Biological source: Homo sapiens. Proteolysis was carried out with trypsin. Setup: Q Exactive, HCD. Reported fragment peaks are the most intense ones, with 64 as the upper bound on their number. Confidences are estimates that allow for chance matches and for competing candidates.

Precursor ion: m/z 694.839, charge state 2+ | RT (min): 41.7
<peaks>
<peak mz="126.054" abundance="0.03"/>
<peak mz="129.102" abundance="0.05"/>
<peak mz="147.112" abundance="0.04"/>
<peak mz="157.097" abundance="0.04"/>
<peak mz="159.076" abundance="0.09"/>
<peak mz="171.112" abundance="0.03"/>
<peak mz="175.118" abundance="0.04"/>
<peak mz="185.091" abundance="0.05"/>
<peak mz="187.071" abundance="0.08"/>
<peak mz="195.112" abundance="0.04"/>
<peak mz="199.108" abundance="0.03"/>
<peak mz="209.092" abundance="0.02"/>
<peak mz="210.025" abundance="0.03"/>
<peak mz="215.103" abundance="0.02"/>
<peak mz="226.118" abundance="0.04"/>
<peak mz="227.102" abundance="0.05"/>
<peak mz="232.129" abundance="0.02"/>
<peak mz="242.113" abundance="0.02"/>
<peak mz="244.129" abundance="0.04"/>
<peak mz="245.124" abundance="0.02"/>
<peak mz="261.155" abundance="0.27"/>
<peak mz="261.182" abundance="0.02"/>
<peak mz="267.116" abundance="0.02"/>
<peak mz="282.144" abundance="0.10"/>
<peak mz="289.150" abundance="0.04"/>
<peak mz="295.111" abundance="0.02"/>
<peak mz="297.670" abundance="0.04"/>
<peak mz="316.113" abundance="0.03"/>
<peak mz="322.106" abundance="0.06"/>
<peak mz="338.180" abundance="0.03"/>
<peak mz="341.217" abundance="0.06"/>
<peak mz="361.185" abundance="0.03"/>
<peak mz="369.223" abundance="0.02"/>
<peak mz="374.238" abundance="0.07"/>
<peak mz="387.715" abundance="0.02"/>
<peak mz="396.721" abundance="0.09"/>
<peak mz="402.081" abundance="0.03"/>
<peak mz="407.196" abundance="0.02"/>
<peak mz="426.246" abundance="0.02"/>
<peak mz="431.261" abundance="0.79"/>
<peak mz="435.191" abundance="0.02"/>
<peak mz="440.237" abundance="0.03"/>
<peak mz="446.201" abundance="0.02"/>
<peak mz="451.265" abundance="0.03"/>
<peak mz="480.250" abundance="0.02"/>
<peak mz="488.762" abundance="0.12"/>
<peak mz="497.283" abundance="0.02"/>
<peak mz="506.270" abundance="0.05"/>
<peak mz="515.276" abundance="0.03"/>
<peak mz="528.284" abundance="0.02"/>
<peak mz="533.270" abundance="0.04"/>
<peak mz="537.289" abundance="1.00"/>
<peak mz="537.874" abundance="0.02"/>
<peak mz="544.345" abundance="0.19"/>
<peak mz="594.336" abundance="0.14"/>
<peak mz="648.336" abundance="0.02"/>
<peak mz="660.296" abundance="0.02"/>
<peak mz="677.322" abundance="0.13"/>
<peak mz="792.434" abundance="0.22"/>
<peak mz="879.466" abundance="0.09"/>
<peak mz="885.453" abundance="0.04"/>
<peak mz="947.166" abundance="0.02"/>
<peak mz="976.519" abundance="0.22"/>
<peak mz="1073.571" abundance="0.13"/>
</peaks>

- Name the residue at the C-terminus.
  Residue: arginine (R).

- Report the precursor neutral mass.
  Subtract 1.00728 from the m/z and multiply the result by 2: 1387.663 Da.

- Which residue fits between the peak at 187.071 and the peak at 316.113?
  That is a gap of 129.042, so it matches glutamate (E) (residue mass 129.043).

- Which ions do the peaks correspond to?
  175.118 = y(1), 369.223 = y(3), 426.246 = y(4), 497.283 = y(5), 594.336 = y(6), 792.434 = y(8), 396.721 = y(8)(2+), 879.466 = y(9), 440.237 = y(9)(2+), 976.519 = y(10), 488.762 = y(10)(2+), 1073.571 = y(11), 537.289 = y(11)(2+), 187.071 = b(2), 316.113 = b(3), 387.715 = y(8)-18(2+), 528.284 = y(11)-18(2+), 159.076 = a(2), 157.097 = int. PS-28, 171.112 = int. PT-28, 185.091 = int. PS, 195.112 = int. PP, 199.108 = int. PT, 209.092 = int. EP-18, 226.118 = int. PAG, 227.102 = int. EP, 282.144 = int. PPS

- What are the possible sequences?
  DAEPPSPTPAGPPR - 90%

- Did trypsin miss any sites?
  None present.

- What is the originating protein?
  Adenylate cyclase type 6 (ADCY6, O43306), residues 49 to 62.